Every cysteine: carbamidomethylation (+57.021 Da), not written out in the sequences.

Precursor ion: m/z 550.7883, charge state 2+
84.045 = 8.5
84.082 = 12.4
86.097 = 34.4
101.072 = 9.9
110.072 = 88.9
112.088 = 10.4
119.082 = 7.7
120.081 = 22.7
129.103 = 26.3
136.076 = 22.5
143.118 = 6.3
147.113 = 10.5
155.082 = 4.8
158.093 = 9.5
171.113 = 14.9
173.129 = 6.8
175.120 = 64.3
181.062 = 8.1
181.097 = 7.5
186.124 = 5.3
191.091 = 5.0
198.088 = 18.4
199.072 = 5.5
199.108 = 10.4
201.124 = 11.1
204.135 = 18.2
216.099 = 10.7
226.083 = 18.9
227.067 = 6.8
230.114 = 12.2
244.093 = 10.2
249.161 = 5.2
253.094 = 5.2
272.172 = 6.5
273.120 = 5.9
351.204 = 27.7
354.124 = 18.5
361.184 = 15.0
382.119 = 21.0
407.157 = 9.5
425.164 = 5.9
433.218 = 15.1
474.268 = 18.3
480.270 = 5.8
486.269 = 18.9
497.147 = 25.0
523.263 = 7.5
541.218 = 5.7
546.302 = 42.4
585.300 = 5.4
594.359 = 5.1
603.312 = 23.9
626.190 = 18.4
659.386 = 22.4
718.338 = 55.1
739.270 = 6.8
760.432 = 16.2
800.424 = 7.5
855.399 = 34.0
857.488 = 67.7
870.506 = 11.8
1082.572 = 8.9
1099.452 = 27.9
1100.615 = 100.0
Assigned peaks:
84.045,imm. Q-NH3
86.097,imm. L/I
101.072,a1
112.088,imm. R-NH3
158.093,y1-NH3
175.120,y1
216.099,a2
226.083,b2-H2O
227.067,b2-NH3
244.093,b2
425.164,b4-NH3
433.218,y4
546.302,y5
659.386,y6
760.432,y7
857.488,y8
Call: QDPTIINGSR
Match confidence: 0.99
Runners-up: n/a
Chemical formula: C45H77N15O17
Calculated mass: 1099.5622 Da
Mass error: -0.1 ppm
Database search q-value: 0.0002
Protein: Signal recognition particle protein (ffh, A0ABY3YXF2)
Residues: 392-401
Taxon: Streptomyces rimosus
Observed mass: 1099.562 Da
Stretches of unproven order: Q1-D2, N7-S9

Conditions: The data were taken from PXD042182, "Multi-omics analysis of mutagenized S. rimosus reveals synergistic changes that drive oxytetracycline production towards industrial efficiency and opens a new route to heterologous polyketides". organism=Streptomyces rimosus subsp. rimosus. The sample: material: cells. Proteins were subjected to digestion with trypsin. Instrument used: Q Exactive HF. These are deconvoluted peaks, so an ion of higher charge, the precursor included, can appear at its 1+ m/z.